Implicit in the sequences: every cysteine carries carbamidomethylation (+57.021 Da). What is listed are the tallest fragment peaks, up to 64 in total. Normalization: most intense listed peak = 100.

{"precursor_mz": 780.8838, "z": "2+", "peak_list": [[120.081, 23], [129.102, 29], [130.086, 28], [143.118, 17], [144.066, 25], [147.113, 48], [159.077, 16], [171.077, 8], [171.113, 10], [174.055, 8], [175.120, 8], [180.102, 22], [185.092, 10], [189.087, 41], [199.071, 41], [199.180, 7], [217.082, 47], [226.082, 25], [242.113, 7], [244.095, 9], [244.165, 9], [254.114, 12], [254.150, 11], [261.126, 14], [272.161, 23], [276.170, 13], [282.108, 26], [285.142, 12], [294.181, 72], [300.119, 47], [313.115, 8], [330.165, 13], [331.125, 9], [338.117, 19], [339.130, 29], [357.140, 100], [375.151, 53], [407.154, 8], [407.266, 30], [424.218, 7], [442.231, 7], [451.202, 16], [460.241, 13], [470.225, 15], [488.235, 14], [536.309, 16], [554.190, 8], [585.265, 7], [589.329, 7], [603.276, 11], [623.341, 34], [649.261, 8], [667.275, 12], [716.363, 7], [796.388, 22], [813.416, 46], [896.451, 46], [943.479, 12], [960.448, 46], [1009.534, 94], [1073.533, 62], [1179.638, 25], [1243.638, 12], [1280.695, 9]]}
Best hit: DTTGILM[Oxidation]W[Trp->Kynurenin]SEIFK (0.90)
Monoisotopic mass: 1559.7541 Da | Precursor mass error: -0.7 ppm | Intensity explained: 79% | Bonds covered: 11 of 12 | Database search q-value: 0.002 | Neutral mass: 1559.753 Da
Fragment ions:
147.113	y1
294.181	y2
407.266	y3
536.309	y4
623.341	y5
813.416	y6
960.448	y7
1073.533	y8
1243.638	y10
217.082	b2
375.151	b4
488.235	b5
129.102	y1-18
130.086	y1-17
276.170	y2-18
796.388	y6-17
896.451	y7-64
1009.534	y8-64
1179.638	y10-64
1280.695	y11-64
199.071	b2-18
300.119	b3-18
357.140	b4-18
470.225	b5-18
189.087	a2
460.241	a5
143.118	GI-28 internal
159.077	TG internal
171.113	GI internal
254.150	TGI-18 internal
261.126	LM[Oxidation] internal
272.161	TGI internal
330.165	SEI internal
338.117	M[Oxidation]W[Trp->Kynurenin] internal
407.154	W[Trp->Kynurenin]SE internal
451.202	LM[Oxidation]W[Trp->Kynurenin] internal
554.190	M[Oxidation]W[Trp->Kynurenin]SE internal
120.081	immonium F

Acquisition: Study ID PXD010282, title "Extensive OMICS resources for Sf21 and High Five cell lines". Species in the dataset: Spodoptera frugiperda and Trichoplusia ni. Experimental condition: strain: Sf21; material: cells; extract: tryptic peptides, high pH reversed-phase prefractionated; method: MaxQuant Andromeda peak list, HCD FTMS. The enzyme used for digestion was trypsin. Charge deconvolution was applied to those fragments whose charge was readable.